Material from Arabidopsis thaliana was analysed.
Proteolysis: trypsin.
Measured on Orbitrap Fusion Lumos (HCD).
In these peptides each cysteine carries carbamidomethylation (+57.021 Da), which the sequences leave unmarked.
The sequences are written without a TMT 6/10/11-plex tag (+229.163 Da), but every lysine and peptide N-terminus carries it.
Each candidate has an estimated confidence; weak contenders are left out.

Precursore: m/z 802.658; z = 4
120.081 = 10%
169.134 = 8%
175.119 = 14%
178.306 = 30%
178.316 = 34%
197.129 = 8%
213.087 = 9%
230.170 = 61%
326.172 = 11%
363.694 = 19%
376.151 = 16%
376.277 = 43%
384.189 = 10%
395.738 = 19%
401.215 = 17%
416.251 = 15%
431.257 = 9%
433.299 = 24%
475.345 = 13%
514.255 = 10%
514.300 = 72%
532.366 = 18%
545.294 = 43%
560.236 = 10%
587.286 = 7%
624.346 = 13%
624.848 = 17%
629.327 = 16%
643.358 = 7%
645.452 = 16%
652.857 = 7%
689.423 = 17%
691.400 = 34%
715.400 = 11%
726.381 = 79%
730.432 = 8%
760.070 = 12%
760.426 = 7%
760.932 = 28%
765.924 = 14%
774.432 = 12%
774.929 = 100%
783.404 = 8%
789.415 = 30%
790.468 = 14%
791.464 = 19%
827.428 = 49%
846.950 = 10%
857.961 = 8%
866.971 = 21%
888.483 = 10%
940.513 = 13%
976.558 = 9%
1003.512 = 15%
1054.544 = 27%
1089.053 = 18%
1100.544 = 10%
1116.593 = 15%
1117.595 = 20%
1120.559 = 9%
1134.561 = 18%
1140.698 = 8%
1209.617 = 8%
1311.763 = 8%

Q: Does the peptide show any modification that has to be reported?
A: No modifications to list.

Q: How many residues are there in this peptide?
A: Residues: 23.

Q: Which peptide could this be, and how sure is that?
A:
#1 WEPFVDTSKPSPYDCITPDLPER - 99%

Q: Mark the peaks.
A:
774.929 b9²⁺
726.381 y6
514.300 y4
230.170 intact tag
827.428 y7
545.294 b2
789.415 b4
1054.544 b14²⁺
866.971 b11²⁺
363.694 y6²⁺
1134.561 b15²⁺
401.215 y3
376.151 internal PYD
629.327 y5
1003.512 b6
416.251 b1
765.924 b9-H2O²⁺
175.119 y1
940.513 y8
326.172 internal PDL
560.236 internal PSPYD
120.081 imm(F)
1100.544 y9
384.189 y3-NH3
888.483 b5
213.087 internal PD
857.961 b11-H2O²⁺

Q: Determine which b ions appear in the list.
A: b1, b2, b4, b5, b6, b9, b11, b14 and b15.

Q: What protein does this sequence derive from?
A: Isoamylase 1, chloroplastic (ISA1, O04196), residues 727 to 749 (shared; other genes: 3).